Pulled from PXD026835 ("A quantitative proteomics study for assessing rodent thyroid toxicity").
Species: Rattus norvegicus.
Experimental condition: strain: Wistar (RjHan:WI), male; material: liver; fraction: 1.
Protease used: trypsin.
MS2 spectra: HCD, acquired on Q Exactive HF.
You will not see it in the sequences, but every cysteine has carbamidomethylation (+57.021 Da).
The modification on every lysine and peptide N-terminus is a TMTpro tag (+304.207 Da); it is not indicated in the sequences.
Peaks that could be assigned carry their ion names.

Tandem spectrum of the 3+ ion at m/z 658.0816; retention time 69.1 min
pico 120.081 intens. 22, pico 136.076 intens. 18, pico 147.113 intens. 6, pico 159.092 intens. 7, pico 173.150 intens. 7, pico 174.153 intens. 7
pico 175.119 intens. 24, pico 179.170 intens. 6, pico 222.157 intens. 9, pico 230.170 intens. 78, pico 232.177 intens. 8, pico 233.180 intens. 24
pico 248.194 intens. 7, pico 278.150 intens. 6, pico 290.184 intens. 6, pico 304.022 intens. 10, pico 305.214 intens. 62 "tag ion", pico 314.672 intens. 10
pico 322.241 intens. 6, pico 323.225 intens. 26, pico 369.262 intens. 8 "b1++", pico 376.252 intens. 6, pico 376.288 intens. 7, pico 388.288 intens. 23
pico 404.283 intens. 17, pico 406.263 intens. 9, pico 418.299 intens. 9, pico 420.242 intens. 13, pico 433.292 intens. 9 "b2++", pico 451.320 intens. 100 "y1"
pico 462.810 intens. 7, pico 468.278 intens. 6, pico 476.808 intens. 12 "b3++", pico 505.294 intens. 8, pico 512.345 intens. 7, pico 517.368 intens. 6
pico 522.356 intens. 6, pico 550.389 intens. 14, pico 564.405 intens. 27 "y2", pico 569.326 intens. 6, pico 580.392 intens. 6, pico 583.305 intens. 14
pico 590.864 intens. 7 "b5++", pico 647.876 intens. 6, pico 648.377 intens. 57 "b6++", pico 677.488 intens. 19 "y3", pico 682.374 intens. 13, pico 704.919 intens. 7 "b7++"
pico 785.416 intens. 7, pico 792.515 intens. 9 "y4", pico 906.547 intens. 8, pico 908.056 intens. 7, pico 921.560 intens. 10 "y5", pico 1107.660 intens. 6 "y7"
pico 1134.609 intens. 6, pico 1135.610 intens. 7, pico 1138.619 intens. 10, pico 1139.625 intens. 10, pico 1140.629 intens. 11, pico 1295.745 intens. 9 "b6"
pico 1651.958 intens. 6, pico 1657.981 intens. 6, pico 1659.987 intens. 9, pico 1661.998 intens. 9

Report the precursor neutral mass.
Using (m/z − 1.00728) × 3, the mass is 1971.223 Da.

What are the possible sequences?
  KQSVEDILK (near certain)

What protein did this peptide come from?
Phosphoglucomutase-1 (Pgm1, A0ABZ3NNE4), residues 442 to 450.

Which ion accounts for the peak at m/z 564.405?
The identity of the m/z 564.405 peak is y2: the last 2 residues (LK), charge 1+.

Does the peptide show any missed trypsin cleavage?
1, located after K1.

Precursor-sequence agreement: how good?
The error is +2.2 ppm relative to the theoretical m/z of 658.0801.